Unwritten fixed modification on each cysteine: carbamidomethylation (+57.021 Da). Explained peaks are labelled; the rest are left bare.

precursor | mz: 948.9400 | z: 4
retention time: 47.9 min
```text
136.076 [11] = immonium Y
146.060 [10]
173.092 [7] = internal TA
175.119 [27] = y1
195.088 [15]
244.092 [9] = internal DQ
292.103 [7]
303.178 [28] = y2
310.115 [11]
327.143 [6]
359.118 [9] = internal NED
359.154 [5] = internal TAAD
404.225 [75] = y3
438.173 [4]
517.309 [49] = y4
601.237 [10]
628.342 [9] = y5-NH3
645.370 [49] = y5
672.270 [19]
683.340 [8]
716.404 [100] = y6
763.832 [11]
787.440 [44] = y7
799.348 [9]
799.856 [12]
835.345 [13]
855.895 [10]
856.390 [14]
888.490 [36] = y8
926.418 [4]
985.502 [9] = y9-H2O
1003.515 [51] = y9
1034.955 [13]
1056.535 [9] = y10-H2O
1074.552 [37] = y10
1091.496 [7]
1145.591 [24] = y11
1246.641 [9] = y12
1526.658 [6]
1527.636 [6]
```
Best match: (carb)-YDQSAYDGKDYIALNEDLRSWTAADTAAQITQR
Estimated probability: 90%
Not ruled out: n/a
Modifications: carbamylation on the N-terminus
Formula: C163H246N46O59
Precursor error: -9.3 ppm
Backbone bonds with an ion: 12 of 32
From protein: HLA class I histocompatibility antigen, C alpha chain (HLA-C, P10321)
Taxon: Homo sapiens
Measured neutral mass: 3791.731 Da

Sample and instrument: Species sampled: Homo sapiens. Which fragmentation method? HCD.